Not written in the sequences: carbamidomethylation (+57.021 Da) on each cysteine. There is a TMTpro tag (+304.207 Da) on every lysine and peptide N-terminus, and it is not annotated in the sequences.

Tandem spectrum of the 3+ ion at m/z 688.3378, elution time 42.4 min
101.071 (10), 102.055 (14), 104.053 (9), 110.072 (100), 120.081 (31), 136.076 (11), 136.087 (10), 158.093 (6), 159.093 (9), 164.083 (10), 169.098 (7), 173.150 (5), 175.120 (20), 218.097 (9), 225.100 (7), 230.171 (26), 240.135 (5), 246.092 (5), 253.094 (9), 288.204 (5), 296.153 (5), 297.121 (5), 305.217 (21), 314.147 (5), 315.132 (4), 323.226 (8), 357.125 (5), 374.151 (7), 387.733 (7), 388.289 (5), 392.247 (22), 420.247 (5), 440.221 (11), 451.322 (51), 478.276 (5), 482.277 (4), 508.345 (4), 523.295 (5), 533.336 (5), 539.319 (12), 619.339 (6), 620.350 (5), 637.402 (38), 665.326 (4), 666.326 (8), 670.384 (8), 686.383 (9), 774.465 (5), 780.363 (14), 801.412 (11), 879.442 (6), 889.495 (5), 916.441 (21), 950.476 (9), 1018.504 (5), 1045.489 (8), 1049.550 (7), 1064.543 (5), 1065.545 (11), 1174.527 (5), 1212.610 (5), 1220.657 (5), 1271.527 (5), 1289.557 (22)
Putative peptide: SFFDDEEDHWK
ID confidence: 90%
Also possible: -
Formula: C82[13C]14H133N17[15N]4O29 | Cleavages seen: 10 of 10 | Protein's organism: Mus musculus
Peak labels: immonium E 102.055 | immonium H 110.072 | immonium F 120.081 | immonium W 159.093 | internal DH-CO 225.100 | internal DH 253.094 | intact tag 305.217 | y3++ 387.733 | b1 392.247 | y1 451.322 | b2 539.319 | y2 637.402 | b3 686.383 | y3 774.465 | b4 801.412 | y4 889.495 | b5 916.441 | b6 1045.489 | b7 1174.527 | b8-H2O 1271.527 | b8 1289.557

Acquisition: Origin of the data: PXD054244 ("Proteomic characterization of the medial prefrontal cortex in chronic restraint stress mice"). The biological material was derived from Mus musculus. Experimental condition: material: medial prefrontal cortex. The digest was prepared with trypsin. MS used: Orbitrap Fusion Lumos.